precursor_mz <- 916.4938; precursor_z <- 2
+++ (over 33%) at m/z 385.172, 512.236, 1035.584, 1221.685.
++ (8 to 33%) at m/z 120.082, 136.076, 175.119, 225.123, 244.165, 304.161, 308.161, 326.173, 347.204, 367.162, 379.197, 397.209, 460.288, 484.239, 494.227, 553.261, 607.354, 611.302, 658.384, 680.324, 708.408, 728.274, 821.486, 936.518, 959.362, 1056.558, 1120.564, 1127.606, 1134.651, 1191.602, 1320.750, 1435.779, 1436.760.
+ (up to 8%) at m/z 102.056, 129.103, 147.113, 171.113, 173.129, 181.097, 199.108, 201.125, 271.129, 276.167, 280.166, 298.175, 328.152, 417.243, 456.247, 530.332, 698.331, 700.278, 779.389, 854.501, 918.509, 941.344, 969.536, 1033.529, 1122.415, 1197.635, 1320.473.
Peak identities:
mz,ion
175.119,y1
276.167,y2
347.204,y3
460.288,y4
607.354,y5
708.408,y6
821.486,y7
936.518,y8
1035.584,y9
1134.651,y10
1221.685,y11
1320.750,y12
1435.779,y13
225.123,b2
326.173,b3
397.209,b4
512.236,b5
611.302,b6
698.331,b7
918.509,y8-H2O
308.161,b3-H2O
379.197,b4-H2O
494.227,b5-H2O
680.324,b7-H2O
779.389,b8-H2O
298.175,a3
484.239,a5
171.113,internal-PT-CO
181.097,internal-PT-H2O
199.108,internal-PT
385.172,internal-PTAD
120.082,immonium F
Suggested sequence: (fo)-VPTADVSVVDLTFIATR
Confidence in the match: 90%
Other contenders: none
Modifications: formylation on the N-terminus | Molecular formula: C82H134N20O27 | Precursor error: +0.2 ppm | Matched intensity: 75% | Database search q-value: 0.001 | Neutral mass: 1830.973 Da

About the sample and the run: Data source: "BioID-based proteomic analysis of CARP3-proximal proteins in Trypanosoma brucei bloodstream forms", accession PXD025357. Source species: Trypanosoma brucei. The sample: material: cells; time: bloodstream form. Cleavage enzyme: trypsin. Instrument | Q Exactive. Where isotope peaks gave a fragment's charge, it was converted to its singly charged m/z.